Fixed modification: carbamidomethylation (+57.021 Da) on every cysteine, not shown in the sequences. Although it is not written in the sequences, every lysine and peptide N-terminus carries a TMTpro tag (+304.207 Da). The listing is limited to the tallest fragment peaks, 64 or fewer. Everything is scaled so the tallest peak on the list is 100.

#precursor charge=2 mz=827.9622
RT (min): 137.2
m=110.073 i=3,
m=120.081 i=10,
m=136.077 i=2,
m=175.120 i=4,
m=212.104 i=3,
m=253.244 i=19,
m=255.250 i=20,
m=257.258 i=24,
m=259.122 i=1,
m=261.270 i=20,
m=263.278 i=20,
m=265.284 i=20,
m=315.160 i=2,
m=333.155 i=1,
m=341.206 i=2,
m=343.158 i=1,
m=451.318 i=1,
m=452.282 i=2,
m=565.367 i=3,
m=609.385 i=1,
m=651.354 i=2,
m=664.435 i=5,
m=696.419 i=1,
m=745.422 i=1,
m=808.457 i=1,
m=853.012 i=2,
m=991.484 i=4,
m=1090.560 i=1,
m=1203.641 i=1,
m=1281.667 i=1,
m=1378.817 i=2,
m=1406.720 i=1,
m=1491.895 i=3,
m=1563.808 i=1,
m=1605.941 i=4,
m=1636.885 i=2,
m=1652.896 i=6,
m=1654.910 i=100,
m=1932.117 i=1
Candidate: FLVPNEFEISR
Confidence: 90%
Modified residues: only the fixed ones
Calculated monoisotopic mass: 1653.9051 Da
Matched intensity: 44%
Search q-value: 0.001
Taxon: Cricetulus griseus
Observed mass: 1653.910 Da
Order taken from the database: P4-E6, F7-S10
Fragment assignments: 120.081 imm(F), 175.120 y1, 452.282 b1, 565.367 b2, 651.354 y5, 664.435 b3, 991.484 y8, 1090.560 y9, 1203.641 y10, 1654.910 p

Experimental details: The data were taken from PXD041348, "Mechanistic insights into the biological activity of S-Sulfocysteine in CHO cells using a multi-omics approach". The origin of the sample is Cricetulus griseus. Experimental condition: run type: fraction series; strain: CHO-K1 GS; material: cells; extract: tryptic peptides, high pH reversed-phase fraction; fraction: fraction 3. The digesting enzyme was trypsin. Instrument for these spectra: timsTOF Pro.